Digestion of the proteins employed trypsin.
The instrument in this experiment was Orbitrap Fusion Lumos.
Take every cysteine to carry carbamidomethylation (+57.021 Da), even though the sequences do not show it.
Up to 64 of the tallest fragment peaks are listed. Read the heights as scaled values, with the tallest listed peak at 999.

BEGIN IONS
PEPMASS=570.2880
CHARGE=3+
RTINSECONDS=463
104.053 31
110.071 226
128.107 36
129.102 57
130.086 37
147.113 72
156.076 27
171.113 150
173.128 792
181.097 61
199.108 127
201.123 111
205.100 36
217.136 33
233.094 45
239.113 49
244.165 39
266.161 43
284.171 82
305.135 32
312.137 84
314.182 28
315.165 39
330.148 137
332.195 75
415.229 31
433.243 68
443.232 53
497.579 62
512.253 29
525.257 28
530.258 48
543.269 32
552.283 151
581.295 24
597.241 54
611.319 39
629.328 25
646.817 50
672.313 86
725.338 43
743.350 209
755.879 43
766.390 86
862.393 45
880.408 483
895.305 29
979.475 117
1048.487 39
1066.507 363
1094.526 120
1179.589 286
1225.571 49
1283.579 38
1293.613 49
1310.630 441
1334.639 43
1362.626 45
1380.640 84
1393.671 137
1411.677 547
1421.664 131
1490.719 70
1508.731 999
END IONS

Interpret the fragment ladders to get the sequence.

A precursor at m/z 570.2880 with charge 3+ means a neutral mass of 1707.842 Da.

y series, read from the C-terminus, beginning at water plus a proton (19.018):
y1 147.113: +128.095 = K
y2 284.171: +137.058 = H
y4 543.269: +259.098 = a gap that could be C(+57.02) + V, or M + Q
y5 672.313: +129.044 = E
y6 743.350: +71.037 = A
y7 880.408: +137.058 = H
y8 979.475: +99.067 = V
y9 1066.507: +87.032 = S
y10 1179.589: +113.082 = L/I
y11 1310.630: +131.041 = M
y12 1411.677: +101.047 = T
y13 1508.731: +97.054 = P
Gap between the last y ion and the whole peptide (MH+): 200.12 = a gap that could be L/I + S, or T + V

Starting from a proton (1.007), the b series reads from the N-terminus:
b2 201.123: +200.116 = a gap that could be L/I + S, or T + V
b? 530.258: +329.135 = a gap (residues unknown)

Partial sequence: {200.116}PTMLSVHAE{259.098}HK. Read L as L or I.

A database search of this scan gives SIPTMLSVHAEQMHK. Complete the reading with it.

SI weighs 200.116, for the gap of 200.116.
QM weighs 259.099, for the gap of 259.098.
The peptide's calculated mass is 1707.844 Da.

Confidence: secure, 99%
Ion assignments: {"imm M": 104.05, "imm H": 110.07, "y1-H2O": 129.10, "y1-NH3": 130.09, "y1": 147.11, "internal PT-CO": 171.11, "a2": 173.13, "internal PT-H2O": 181.10, "internal PT": 199.11, "b2": 201.12, "internal TM-CO": 205.10, "internal TM": 233.09, "y2-H2O": 266.16, "y2": 284.17, "internal PTM-H2O": 312.14, "internal PTM": 330.15, "internal IPTM": 443.23, "b5-H2O": 512.25, "y4-H2O": 525.26, "b5": 530.26, "y4": 543.27, "y10-H2O^2": 581.30, "internal PTMLSV": 629.33, "y11-H2O^2": 646.82, "y5": 672.31, "y6-H2O": 725.34, "y6": 743.35, "y7-H2O": 862.39, "y7": 880.41, "y8": 979.48, "y9-H2O": 1048.49, "y9": 1066.51, "y10": 1179.59, "y11-NH3": 1293.61, "y11": 1310.63, "y12-H2O": 1393.67, "y12": 1411.68, "y13-H2O": 1490.72, "y13": 1508.73}